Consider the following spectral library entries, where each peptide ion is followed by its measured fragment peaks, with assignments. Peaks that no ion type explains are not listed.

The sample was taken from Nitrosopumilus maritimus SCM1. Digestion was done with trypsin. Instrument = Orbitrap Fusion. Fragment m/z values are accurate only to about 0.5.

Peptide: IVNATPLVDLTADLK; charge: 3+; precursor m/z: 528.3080
129.09 ... 13 (y1-H2O)
185.13 ... 39 (a2)
213.15 ... 20 (b2)
260.19 ... 39 (y2)
327.19 ... 11 (b3)
375.27 ... 16 (y3)
398.23 ... 14 (b4)
446.26 ... 22 (y4)
481.29 ... 27 (b5-H2O)
499.33 ... 43 (b5)
542.80 ... 15 (y10 2+)
547.34 ... 76 (y5)
548.39 ... 21 (y5 iso1)
578.34 ... 19 (b6-H2O)
596.37 ... 21 (b6)
660.43 ... 49 (y6)
661.42 ... 16 (y6 iso1)
691.46 ... 22 (b7-H2O)
709.47 ... 24 (b7)
775.47 ... 100 (y7)
776.40 ... 49 (y7 iso1)
874.55 ... 40 (y8)
1084.69 ... 27 (y10)
Probability: 99%

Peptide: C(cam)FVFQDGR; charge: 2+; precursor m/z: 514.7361
120.20 ... 9 (Imm-F)
133.18 ... 12 (a1)
175.27 ... 3 (y1)
232.27 ... 34 (y2)
280.23 ... 99 (a2)
291.22 ... 3 (b2-NH3)
308.23 ... 50 (b2)
347.27 ... 11 (y3)
379.27 ... 6 (a3)
407.29 ... 25 (b3)
408.29 ... 5 (b3 iso1)
458.27 ... 5 (y4-NH3)
475.35 ... 21 (y4)
476.32 ... 4 (y4 iso1)
505.85 ... 5 (p-H2O 2+)
622.37 ... 94 (y5)
623.36 ... 32 (y5 iso1)
704.41 ... 3 (y6-NH3)
721.46 ... 100 (y6)
722.39 ... 41 (y6 iso1)
868.50 ... 13 (y7)
869.49 ... 8 (y7 iso1)
Probability: 99%

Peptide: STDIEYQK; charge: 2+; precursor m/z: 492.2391
129.14 ... 39 (y1-H2O)
136.12 ... 15 (Imm-Y)
147.19 ... 22 (y1)
161.12 ... 61 (a2)
171.13 ... 29 (b2-H2O)
189.18 ... 50 (b2)
257.16 ... 15 (y2-H2O)
258.20 ... 23 (y2-NH3)
275.19 ... 26 (y2)
286.17 ... 27 (b3-H2O)
304.20 ... 26 (b3)
438.29 ... 41 (y3)
439.27 ... 11 (y3 iso1)
483.26 ... 22 (p-H2O 2+)
549.30 ... 13 (y4-H2O)
567.30 ... 50 (y4)
568.31 ... 17 (y4 iso1)
680.38 ... 44 (y5)
681.44 ... 18 (y5 iso1)
795.43 ... 100 (y6)
796.43 ... 55 (y6 iso1)
Probability: 99%